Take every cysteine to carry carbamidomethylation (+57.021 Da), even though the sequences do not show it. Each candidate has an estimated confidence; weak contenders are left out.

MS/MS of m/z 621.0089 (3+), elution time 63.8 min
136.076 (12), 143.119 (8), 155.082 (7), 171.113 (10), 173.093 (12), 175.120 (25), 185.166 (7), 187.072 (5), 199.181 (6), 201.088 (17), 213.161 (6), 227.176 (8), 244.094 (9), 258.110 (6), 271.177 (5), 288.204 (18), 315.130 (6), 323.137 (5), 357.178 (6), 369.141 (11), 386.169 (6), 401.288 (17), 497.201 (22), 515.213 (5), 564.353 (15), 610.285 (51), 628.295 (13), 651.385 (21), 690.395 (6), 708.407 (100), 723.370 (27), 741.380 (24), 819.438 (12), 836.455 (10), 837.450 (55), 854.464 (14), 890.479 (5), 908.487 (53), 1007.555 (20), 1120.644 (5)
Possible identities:
1) EAADQLLIVAEGSYLIR	99%
PTMs: none
Molecular formula: C83H137N21O27
Monoisotopic mass: 1859.9993 Da
Mass error: +3.0 ppm
Cleavages seen: 13 of 16
Protein match: N-chimaerin (CHN1, P15882)
Position in protein: 57-73
Organism: Homo sapiens
Observed mass: 1860.005 Da
Order not shown by the fragments: E1-A2, A3-Q5
Fragment matches: y1 (175.120), y2 (288.204), y3 (401.288), y4 (564.353), y5 (651.385), y6 (708.407), y7 (837.450), y8 (908.487), y9 (1007.555), y10 (1120.644), b2 (201.088), b5 (515.213), b6 (628.295), b7 (741.380), b8 (854.464), y2-17 (271.177), y6-18 (690.395), y7-18 (819.438), y8-18 (890.479), b4-18 (369.141), b5-18 (497.201), b6-18 (610.285), b7-18 (723.370), b8-18 (836.455), a2 (173.093), internal-VA-28 (143.119), internal-VA (171.113), internal-IV-28 (185.166), internal-AD (187.072), internal-LL-28 (199.181), internal-IV (213.161), internal-LL (227.176), internal-DQ (244.094), internal-AAD (258.110), internal-ADQ (315.130), internal-DQL (357.178), internal-AADQ (386.169), Imm-Y (136.076)

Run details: Sampled organism(s): Homo sapiens. Enzyme used for proteolysis: trypsin. For these spectra the fragmentation method was HCD.